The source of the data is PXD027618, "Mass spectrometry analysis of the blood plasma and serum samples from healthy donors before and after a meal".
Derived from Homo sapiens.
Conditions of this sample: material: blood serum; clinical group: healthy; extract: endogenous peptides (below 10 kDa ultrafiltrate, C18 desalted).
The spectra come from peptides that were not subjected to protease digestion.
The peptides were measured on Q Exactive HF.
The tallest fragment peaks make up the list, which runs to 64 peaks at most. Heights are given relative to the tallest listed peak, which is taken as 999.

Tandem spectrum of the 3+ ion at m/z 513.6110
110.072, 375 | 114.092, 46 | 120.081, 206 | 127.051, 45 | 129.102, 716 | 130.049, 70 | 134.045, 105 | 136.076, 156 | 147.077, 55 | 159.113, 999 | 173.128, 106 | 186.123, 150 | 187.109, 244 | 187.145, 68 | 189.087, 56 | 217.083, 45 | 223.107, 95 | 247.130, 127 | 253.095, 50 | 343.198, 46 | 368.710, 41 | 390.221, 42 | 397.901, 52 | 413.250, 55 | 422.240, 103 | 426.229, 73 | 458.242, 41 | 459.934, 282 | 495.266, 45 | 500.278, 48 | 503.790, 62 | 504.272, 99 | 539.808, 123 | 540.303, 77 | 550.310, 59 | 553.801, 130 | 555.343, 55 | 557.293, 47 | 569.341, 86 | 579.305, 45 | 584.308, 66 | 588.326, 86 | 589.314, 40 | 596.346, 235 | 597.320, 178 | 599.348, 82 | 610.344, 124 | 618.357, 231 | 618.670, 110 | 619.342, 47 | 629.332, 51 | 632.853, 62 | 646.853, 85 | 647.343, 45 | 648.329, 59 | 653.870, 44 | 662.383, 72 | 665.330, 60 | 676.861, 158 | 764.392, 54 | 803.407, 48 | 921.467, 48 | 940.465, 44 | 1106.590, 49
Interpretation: SVGKGAVHDVKDVLD
Estimated confidence: 99%
Mods: none
Chemical formula: C66H111N19O23
Theoretical neutral mass: 1537.8100 Da
Precursor mass error: +0.7 ppm
Bonds covered: 11 of 14
From protein: Dermcidin (DCD, P81605)
Organism: Homo sapiens
Order not shown by the fragments: S1-V2, G3-K4, G5-A6
Matched peaks:
110.07,H immonium
134.05,y(1)
159.11,a(2)
187.11,b(2)
247.13,y(2)
343.20,int DVK
368.71,b(8)++
426.23,b(9)++
500.28,b(6)
539.81,b(11)++
584.31,y(11)++
589.31,y(5)
597.32,b(12)++
599.35,b(7)
646.85,b(13)++
676.86,y(13)++
803.41,y(7)
940.47,y(8)